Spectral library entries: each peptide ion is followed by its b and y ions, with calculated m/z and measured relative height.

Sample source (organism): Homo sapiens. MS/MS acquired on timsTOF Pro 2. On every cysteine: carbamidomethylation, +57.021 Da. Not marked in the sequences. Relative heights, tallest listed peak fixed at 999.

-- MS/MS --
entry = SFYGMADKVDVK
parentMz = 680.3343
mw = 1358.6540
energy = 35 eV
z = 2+
m/z,Abund,label
246.181,291,y2
455.193,497,b4
586.233,274,b5
588.372,634,y5
703.398,131,y6
774.436,388,y7
905.476,371,y8
962.498,999,y9
999.460,360,b9
1114.487,457,b10
1125.561,342,y10

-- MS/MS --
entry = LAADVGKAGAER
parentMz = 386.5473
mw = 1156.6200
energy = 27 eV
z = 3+
m/z,Abund,label
344.690,170,y7²⁺
375.199,139,y3
394.225,168,y8²⁺
432.220,187,y4
451.738,97,y9²⁺
503.257,381,y5
522.775,152,y11²⁺
631.352,82,y6
688.374,999,y7
787.442,247,y8
902.469,46,y9
973.506,108,y10

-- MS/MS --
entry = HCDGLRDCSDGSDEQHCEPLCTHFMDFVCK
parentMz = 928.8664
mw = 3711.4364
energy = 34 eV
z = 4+
m/z,Abund,label
307.143,465,y2
406.212,290,y3
427.682,671,b7²⁺
542.241,717,y8²⁺
553.280,244,y4
608.727,572,b10²⁺
637.238,488,b11²⁺
668.307,526,y5
672.780,770,y10²⁺
738.267,236,b13²⁺
739.330,778,b6
777.849,564,y12²⁺
799.348,420,y6
802.789,999,b14²⁺
854.357,145,b7
866.818,633,b15²⁺
922.385,404,y14²⁺
935.347,496,b16²⁺
946.416,366,y7
990.915,450,y15²⁺
1079.884,328,b18²⁺
1083.475,168,y8
1101.420,473,b9
1128.410,336,b19²⁺
1184.523,328,y9
1306.519,442,y21²⁺
1344.553,183,y10